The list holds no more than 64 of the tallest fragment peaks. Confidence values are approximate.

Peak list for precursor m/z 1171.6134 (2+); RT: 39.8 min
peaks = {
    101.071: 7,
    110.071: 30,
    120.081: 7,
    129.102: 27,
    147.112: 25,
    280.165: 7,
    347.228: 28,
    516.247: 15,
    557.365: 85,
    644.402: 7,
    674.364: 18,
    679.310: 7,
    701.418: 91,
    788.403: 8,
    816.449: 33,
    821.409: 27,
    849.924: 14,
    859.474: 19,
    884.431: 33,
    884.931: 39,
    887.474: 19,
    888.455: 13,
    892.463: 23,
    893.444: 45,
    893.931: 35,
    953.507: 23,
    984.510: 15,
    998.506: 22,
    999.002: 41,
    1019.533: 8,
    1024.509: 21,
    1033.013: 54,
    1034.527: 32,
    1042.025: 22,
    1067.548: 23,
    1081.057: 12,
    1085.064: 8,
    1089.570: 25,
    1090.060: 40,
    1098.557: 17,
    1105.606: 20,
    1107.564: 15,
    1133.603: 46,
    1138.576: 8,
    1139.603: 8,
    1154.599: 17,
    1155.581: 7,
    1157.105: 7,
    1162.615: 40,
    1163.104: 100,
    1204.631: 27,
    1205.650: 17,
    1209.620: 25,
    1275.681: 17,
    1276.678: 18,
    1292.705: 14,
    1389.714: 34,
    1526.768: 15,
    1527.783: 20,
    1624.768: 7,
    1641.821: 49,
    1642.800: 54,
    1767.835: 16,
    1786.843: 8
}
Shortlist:
1. RFIQENVFVAANHN(+0.98)GSPLSIK	firm
Mods: deamidation on N14
Chemical formula: C105H164N30O31
Precursor mass error: -2.4 ppm
Matched intensity: 81%
Cleavages seen: 15 of 20
From protein: Uridine 5'-monophosphate synthase (UMPS, P11172)
Residues: 199-219
Taxon: Homo sapiens
Neutral mass: 2341.212 Da
Order taken from the database: R1-E5, P17-L18
Peak annotations:
101.07,immonium Q
110.07,immonium H
120.08,immonium F
129.10,y(1)-H2O
147.11,y(1)
347.23,y(3)
557.37,y(5)
644.40,y(6)
674.36,b(5)
701.42,y(7)
788.40,b(6)
816.45,y(8)
821.41,b(14)²⁺
849.92,b(15)²⁺
859.47,a(7)
884.43,b(16)-H2O²⁺
884.93,b(16)-NH3²⁺
887.47,b(7)
893.44,b(16)²⁺
953.51,y(9)
998.51,b(18)²⁺
999.00,b(18)²⁺+i
1033.01,b(19)-H2O²⁺
1034.53,b(8)
1042.03,b(19)²⁺
1067.55,y(10)
1085.06,y(20)-NH3²⁺
1089.57,b(20)-H2O²⁺
1090.06,b(20)-NH3²⁺
1098.56,b(20)²⁺
1105.61,a(9)
1133.60,b(9)
1138.58,y(11)
1162.62,prec-H2O²⁺
1163.10,prec-NH3²⁺
1204.63,b(10)
1209.62,y(12)
1275.68,b(11)
1276.68,b(11)+i
1389.71,b(12)
1526.77,b(13)
1527.78,b(13)+i
1624.77,b(14)-NH3
1641.82,b(14)
1767.84,b(16)-H2O

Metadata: The sample was obtained from Homo sapiens. Sample details: run type: fraction series; strain: MHCC97H; material: cells; health: hepatocellular carcinoma; method: Q Exactive, data-dependent LC-MS/MS. The data were collected using HCD fragmentation.